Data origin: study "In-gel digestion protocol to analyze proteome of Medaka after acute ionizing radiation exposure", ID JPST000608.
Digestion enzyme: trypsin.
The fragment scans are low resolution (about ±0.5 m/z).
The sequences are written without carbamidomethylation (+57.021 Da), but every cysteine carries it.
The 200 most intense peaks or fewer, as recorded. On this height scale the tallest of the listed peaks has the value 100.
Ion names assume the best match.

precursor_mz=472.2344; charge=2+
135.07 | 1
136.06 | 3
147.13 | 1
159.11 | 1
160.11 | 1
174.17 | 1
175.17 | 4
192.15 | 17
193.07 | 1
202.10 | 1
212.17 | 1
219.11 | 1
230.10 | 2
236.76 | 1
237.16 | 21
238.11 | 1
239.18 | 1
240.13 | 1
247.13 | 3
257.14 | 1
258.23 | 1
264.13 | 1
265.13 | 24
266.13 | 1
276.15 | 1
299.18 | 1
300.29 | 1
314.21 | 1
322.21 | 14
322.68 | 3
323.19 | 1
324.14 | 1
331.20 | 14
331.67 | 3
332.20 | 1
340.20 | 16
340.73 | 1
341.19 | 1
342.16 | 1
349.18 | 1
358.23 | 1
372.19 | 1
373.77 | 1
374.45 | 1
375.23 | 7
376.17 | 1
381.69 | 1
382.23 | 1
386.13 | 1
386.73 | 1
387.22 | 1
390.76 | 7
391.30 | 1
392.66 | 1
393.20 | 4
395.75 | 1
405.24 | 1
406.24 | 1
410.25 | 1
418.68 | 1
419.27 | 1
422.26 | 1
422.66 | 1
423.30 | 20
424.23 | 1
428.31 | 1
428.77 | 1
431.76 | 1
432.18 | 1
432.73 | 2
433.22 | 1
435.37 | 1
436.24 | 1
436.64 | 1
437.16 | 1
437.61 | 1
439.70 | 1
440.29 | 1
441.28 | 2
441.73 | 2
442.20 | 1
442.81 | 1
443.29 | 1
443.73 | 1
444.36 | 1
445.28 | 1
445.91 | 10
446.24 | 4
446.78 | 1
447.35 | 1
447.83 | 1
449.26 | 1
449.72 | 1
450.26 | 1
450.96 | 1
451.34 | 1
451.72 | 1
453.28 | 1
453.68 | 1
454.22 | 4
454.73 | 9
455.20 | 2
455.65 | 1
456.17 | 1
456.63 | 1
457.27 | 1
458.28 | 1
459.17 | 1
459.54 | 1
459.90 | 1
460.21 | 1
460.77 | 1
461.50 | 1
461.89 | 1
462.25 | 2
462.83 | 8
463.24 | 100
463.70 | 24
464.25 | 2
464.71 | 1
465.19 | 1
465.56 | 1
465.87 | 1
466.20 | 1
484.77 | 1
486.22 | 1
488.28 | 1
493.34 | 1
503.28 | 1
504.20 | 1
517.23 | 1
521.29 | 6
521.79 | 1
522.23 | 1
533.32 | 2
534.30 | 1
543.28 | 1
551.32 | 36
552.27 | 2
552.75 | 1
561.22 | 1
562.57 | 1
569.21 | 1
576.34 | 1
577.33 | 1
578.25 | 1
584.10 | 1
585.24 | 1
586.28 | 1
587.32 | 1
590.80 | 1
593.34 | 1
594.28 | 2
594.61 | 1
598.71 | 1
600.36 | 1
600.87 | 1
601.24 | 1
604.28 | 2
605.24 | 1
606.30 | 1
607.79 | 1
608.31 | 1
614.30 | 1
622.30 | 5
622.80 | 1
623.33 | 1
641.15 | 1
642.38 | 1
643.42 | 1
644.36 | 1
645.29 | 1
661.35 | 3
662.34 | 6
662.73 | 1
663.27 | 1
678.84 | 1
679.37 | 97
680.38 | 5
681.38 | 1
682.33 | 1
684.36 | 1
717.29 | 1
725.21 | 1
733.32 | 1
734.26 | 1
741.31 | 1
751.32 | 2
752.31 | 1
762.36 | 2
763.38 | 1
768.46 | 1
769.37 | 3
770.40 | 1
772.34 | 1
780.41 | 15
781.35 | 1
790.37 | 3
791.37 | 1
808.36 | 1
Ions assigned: [(175.17, "y1 +R"), (322.21, "y2 +F"), (423.30, "y3 +T"), (551.32, "y4 +Q"), (679.37, "y5 +Q"), (340.20, "y5^2"), (780.41, "y6 +T"), (390.76, "y6^2"), (265.13, "b2 +YT"), (393.20, "b3 +Q"), (521.29, "b4 +Q"), (622.30, "b5 +T"), (769.37, "b6 +F"), (661.35, "y5-H2O"), (662.34, "y5-NH3"), (331.20, "y5-H2O^2"), (247.13, "b2-H2O"), (375.23, "b3-H2O"), (751.32, "b6-H2O"), (237.16, "a2"), (594.28, "a5"), (463.24, "prec-H2O^2"), (376.17, "b3-H2O+i"), (424.23, "y3+i"), (552.27, "y4+i"), (680.38, "y5+i"), (752.31, "b6-H2O+i"), (770.40, "b6+i"), (781.35, "y6+i")]
Putative peptide: YTQQTFR, probability 99%
Calculated monoisotopic mass: 942.4559 Da | Cleavages seen: 6 of 6 | Order not fixed by the main ion series: none